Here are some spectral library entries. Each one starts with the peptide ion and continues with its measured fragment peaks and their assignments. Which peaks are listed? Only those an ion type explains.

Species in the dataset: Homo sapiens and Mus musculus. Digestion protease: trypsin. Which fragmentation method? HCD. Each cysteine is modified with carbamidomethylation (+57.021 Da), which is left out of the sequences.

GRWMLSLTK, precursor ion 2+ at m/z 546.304
844.448	100 b7
129.102	97 y1-H2O
147.113	87 y1
248.160	83 y2
731.367	82 b6
816.456	73 a7
130.086	55 y1-NH3
945.498	52 b8
713.353	34 b6-H2O
537.300	32 parent-H2O²⁺
917.499	28 a8
644.332	24 b5
230.150	23 y2-H2O
878.479	16 y7
927.492	14 b8-H2O
531.251	12 b4
448.277	12 y4
826.437	11 b7-H2O
361.244	9 y3
616.336	9 a5
473.256	9 b8²⁺
214.129	8 b2
201.124	7 internal LS
129.114	7 imm R
197.102	6 b2-NH3
173.128	5 internal LS-CO
Chance of being right: 0.99

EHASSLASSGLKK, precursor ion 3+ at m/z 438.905
129.102	100 y1-H2O
619.378	82 y6
494.198	39 b5-H2O
147.112	37 y1
690.416	36 y7
625.290	34 b6
532.344	30 y5
512.208	28 b5
607.281	25 b6-H2O
267.110	25 b2
275.208	23 y2
445.312	21 y4
110.072	21 imm H
147.076	20 internal SS-CO
310.192	20 y6²⁺
249.098	18 b2-H2O
130.086	17 y1-NH3
320.137	14 b3-H2O
597.300	12 a6
696.333	12 b7
175.071	11 internal SS
407.164	10 b4-H2O
425.173	10 b4
338.142	9 b3
678.325	9 b7-H2O
242.186	7 internal LK
Chance of being right: 0.99